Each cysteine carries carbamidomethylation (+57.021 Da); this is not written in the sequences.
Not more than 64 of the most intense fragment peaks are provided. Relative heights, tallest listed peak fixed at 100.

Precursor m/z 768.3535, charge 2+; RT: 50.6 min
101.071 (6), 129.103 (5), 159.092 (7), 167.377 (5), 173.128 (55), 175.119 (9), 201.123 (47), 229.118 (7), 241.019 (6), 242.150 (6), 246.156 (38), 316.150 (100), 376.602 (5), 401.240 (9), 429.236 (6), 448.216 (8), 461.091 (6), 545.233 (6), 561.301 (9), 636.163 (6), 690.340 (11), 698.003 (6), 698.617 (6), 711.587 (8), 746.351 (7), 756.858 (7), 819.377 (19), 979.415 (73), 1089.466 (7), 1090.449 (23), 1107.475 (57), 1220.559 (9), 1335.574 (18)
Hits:
#1 SLDIQCEQ(deam)LSDAR: 99%
Modifications: deamidation on Q8
Molecular formula: C61H102N18O26S
Calculated monoisotopic mass: 1534.6933 Da
Error: -0.6 ppm
Share of listed intensity explained: 88%
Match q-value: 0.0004
Protein: Ribonuclease inhibitor (Rnh1, Q91VI7)
Neutral mass: 1534.692 Da
Residues the ladder does not order: S1-L2, S10-D11
Peak assignments: {"Q immonium": 101.071, "a2": 173.128, "y1": 175.119, "b2": 201.123, "int. LD": 229.118, "int. IQ": 242.150, "y2": 246.156, "b3": 316.150, "a4": 401.240, "b4": 429.236, "y4": 448.216, "y9-H2O++": 545.233, "y5": 561.301, "y6": 690.340, "y7": 819.377, "y8": 979.415, "y9-H2O": 1089.466, "y9-NH3": 1090.449, "y9": 1107.475, "y10": 1220.559, "y11": 1335.574}

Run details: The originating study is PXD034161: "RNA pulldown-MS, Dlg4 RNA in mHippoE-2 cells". In terms of species, the sample is from Mus musculus. The study seeks RNA-binding proteins that prefer m6A-modified RNA, using a biotinylated RNA bait from a known m6A site in the Dlg4 (PSD-95) mRNA 3'-UTR. Lysates of a mouse hippocampal cell line were pulled down with m6A-RNA, unmodified A-RNA or no RNA, and the eluates were compared by proteomics. Conditions of this sample: strain: mHippoE-2; material: hippocampal cell line lysate; extract: RNA pulldown, streptavidin-agarose, biotin elution. Protein digestion was performed with trypsin. The instrument was Q Exactive HF.